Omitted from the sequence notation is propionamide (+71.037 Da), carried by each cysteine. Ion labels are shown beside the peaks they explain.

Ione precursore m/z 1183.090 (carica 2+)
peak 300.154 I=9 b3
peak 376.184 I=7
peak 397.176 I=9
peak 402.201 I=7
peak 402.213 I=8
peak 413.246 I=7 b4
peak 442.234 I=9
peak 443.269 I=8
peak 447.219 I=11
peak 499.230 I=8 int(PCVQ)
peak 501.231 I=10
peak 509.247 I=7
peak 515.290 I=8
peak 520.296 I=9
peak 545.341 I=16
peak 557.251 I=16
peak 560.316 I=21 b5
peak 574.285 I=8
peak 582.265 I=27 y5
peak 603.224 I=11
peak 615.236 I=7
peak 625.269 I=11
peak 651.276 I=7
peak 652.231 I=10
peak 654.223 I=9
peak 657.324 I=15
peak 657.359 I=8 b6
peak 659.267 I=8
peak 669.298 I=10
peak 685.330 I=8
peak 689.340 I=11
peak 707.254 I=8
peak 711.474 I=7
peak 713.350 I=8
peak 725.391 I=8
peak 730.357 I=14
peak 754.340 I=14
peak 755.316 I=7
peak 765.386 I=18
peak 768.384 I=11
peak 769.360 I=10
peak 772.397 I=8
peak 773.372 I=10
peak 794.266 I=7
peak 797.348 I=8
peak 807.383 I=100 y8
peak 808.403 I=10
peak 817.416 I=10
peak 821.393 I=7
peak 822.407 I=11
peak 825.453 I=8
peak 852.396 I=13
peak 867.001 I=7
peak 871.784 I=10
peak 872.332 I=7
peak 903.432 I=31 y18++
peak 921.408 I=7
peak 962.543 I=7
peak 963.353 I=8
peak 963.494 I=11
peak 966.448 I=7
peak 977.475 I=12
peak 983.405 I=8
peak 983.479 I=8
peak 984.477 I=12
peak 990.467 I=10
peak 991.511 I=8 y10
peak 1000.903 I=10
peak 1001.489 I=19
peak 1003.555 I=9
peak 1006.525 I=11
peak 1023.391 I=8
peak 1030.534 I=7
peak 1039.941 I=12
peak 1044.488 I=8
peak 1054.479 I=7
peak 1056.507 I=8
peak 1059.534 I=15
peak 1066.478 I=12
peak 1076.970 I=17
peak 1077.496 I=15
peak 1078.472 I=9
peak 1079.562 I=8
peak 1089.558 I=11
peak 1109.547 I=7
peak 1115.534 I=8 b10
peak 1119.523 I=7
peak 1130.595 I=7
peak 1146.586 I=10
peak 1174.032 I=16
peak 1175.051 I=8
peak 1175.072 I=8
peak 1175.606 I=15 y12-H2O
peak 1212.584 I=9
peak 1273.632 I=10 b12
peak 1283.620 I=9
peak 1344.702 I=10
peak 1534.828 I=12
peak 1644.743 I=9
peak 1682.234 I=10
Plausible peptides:
1. LDALFPCVQGGTTAIPGAFGCGK (favoured)
Measured neutral mass: 2364.165 Da

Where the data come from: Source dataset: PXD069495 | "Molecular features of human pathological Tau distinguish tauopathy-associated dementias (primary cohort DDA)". This sample is of Homo sapiens origin. Recorded for this sample: material: cerebral cortex; clinical group: Alzheimer disease; extract: sarkosyl-insoluble fraction. Proteins were cut into peptides with trypsin. Spectra from timsTOF Pro.